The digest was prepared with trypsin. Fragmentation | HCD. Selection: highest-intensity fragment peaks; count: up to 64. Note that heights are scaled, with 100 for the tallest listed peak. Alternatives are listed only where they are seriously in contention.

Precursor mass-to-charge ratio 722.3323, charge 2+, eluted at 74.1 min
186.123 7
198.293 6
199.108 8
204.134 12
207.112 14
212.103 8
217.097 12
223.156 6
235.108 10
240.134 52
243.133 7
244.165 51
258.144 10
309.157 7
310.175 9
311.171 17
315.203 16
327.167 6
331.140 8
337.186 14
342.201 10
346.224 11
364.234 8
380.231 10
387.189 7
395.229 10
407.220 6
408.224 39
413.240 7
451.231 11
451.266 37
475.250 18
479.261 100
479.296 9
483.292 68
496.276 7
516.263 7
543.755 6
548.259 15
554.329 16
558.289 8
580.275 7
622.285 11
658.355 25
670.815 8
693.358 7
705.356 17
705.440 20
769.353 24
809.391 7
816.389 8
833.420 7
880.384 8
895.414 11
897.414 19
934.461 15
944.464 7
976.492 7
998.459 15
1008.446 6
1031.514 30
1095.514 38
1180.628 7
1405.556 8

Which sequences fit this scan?
FSNPTQFM[Oxidation]AQEK (near certain)

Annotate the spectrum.
y4	475.250
y5	622.285
y6	769.353
y7	897.414
y8	998.459
y9	1095.514
y9++	548.259
b2	235.108
y2-H2O	258.144
y3-NH3	387.189
y5-CH4SO	558.289
y6-CH4SO	705.356
y7-NH3	880.384
y8-CH4SO	934.461
y9-CH4SO	1031.514
y9-CH4SO++	516.263
b2-H2O	217.097
b3-H2O	331.140
a2	207.112
int PTQ-H2O	309.157
int PTQ	327.167

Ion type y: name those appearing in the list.
y4, y5, y6, y7, y8 and y9.

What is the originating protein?
Peptide chain release factor 3 (prfC, Q8KE72), residues 339 to 350.